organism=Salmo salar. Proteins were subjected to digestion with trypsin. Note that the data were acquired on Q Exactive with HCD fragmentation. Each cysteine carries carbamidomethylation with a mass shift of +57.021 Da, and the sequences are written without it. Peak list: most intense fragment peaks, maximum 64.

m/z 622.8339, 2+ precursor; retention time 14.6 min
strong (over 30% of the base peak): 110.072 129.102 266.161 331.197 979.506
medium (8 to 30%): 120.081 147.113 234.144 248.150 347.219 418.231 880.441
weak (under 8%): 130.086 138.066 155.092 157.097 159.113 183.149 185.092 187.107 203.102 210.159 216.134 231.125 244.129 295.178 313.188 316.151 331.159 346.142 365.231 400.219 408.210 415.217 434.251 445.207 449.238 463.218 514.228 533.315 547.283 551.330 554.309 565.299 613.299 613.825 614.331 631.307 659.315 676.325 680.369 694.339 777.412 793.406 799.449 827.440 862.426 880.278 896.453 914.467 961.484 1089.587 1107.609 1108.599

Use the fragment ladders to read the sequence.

The precursor sits at m/z 622.8339 with charge 2+, so the neutral mass is 1243.653 Da.

Reading the y ions from the C-terminus, with water plus a proton (19.018) as the start:
y1 147.113: +128.095 = K
y2 234.144: +87.031 = S
y3 331.197: +97.053 = P
y4 418.231: +87.034 = S
y5 565.299: +147.068 = F
y6 694.339: +129.040 = E
y7 793.406: +99.067 = V
y8 880.441: +87.035 = S
y9 979.506: +99.065 = V
y10 1107.609: +128.103 = K
MH+ - last y ion: 137.05 = H

From the N-terminus, the b series, with one proton (1.007) as its origin:
b2 266.161: +265.154 = maybe H + K; order not shown
b3 365.231: +99.070 = V
b? 551.330: +186.099 = maybe W, or S + V; order not shown
b? 680.369: +129.039 = E
b? 827.440: +147.071 = F
b? 914.467: +87.027 = S
Between the last b ion and the whole peptide (MH+ - H2O): 312.18 = a gap consistent with R + R

The spectrum is assigned to HKVSVEFSPSK, calculated mass 1243.656 Da.

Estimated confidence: near certain
Peak assignments: 110.07: immonium H, 120.08: immonium F, 129.10: y1-H2O+, 130.09: y1-NH3+, 147.11: y1+, 157.10: int(SP-CO), 159.11: int(VS-CO), 185.09: int(SP), 187.11: int(VS), 216.13: y2-H2O+, 234.14: y2+, 248.15: b2-H2O+, 266.16: b2+, 313.19: y3-H2O+, 316.15: int(SVE), 331.20: y3+, 347.22: b3-H2O+, 365.23: b3+, 400.22: y4-H2O+, 415.22: int(VSVE), 418.23: y4+, 434.25: b4-H2O+, 463.22: int(SVEF), 533.32: b5-H2O+, 547.28: y5-H2O+, 551.33: b5+, 554.31: y10++, 565.30: y5+, 613.83: precursor-H2O++, 614.33: precursor-NH3++, 676.33: y6-H2O+, 680.37: b6+, 694.34: y6+, 793.41: y7+, 799.45: a7+, 827.44: b7+, 862.43: y8-H2O+, 880.44: y8+, 896.45: b8-H2O+, 914.47: b8+, 961.48: y9-H2O+, 979.51: y9+, 1089.59: y10-H2O+, 1107.61: y10+